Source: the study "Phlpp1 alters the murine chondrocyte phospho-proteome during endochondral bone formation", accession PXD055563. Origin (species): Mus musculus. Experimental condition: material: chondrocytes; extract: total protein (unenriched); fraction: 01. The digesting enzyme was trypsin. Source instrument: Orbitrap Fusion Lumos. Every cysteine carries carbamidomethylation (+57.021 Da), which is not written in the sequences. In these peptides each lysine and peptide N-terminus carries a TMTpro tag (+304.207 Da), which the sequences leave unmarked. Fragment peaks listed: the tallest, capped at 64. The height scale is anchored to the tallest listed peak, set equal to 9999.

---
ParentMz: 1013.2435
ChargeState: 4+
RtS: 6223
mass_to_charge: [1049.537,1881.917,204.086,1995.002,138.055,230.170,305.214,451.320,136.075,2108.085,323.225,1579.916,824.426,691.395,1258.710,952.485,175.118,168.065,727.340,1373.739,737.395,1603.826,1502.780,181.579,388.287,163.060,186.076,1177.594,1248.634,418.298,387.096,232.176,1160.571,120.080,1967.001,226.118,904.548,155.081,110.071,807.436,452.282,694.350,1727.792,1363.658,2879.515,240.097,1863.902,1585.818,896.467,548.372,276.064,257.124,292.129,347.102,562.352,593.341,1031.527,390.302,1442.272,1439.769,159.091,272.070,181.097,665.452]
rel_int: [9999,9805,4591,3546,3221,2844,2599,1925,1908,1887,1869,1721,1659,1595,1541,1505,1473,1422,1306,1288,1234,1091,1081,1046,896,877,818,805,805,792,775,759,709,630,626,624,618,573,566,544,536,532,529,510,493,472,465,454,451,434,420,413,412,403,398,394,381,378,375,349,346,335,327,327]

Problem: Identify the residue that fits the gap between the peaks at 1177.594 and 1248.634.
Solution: The spacing comes out at 71.040. That corresponds to alanine (A), residue mass 71.037.

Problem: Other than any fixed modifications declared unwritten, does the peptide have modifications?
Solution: No, none.

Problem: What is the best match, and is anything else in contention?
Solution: FCDVKDETYDLLYQQCDAQPGASGSGVYVR
Match confidence: 99%
Other possibilities: nothing close

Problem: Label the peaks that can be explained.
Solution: {"1049.54": "y11", "1881.92": "b10", "1995.00": "b11", "305.21": "cleaved tag", "136.08": "imm(Y)", "2108.09": "b12", "824.43": "y8", "1258.71": "b5", "952.49": "y10", "175.12": "y1", "727.34": "b3", "1373.74": "b6", "737.40": "y7", "1603.83": "b8", "1502.78": "b7", "1177.59": "y12", "1248.63": "y13", "1160.57": "y12-NH3", "120.08": "imm(F)", "1967.00": "a11", "226.12": "QP internal", "155.08": "PG internal", "807.44": "CDVK internal", "452.28": "b1", "1363.66": "y14", "1863.90": "b10-H2O", "1585.82": "b8-H2O", "276.06": "CD internal", "257.12": "QQ internal", "292.13": "YQ internal", "347.10": "CDA internal", "593.34": "y5", "1031.53": "y11-H2O"}